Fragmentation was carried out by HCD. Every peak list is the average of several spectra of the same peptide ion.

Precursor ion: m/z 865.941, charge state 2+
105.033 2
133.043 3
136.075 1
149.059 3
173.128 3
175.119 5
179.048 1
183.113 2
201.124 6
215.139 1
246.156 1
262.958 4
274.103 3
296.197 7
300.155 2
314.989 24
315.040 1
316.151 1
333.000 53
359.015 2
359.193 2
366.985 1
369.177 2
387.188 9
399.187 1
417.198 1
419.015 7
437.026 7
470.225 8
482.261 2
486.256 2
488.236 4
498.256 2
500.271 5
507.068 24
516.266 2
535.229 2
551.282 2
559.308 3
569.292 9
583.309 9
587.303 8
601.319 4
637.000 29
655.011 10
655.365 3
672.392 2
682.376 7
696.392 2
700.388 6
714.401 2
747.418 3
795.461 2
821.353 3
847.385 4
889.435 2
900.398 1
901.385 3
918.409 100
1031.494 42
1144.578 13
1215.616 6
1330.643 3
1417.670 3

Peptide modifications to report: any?
Yes; carbamidomethylation on C13.

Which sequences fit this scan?
VTLSDAILPSAQC[Carbamidomethyl]AER
Reliability: 99%

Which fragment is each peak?
y8 = 918.409, y9 = 1031.494, y10 = 1144.578, internal LSDA = 387.188, b6-H2O = 569.292, b6 = 587.303, b7-H2O = 682.376, b3-H2O = 296.197, y11 = 1215.616, b7 = 700.388, b2 = 201.124, y1 = 175.119, a2 = 173.128, y12 = 1330.643, imm C(cam) = 133.043, y7 = 821.353, a6 = 559.308, y13 = 1417.670, internal SDA = 274.103, y8-NH3 = 901.385, b2-H2O = 183.113, internal DAI = 300.155, b8-H2O = 795.461, b5-H2O = 498.256, y4 = 535.229, b5 = 516.266, a7 = 672.392, internal LSD = 316.151, y8-H2O = 900.398, internal TL = 215.139, internal TLSD = 417.198

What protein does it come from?
Autophagy-related protein 9B (ATG9B, Q674R7), residues 259 to 274.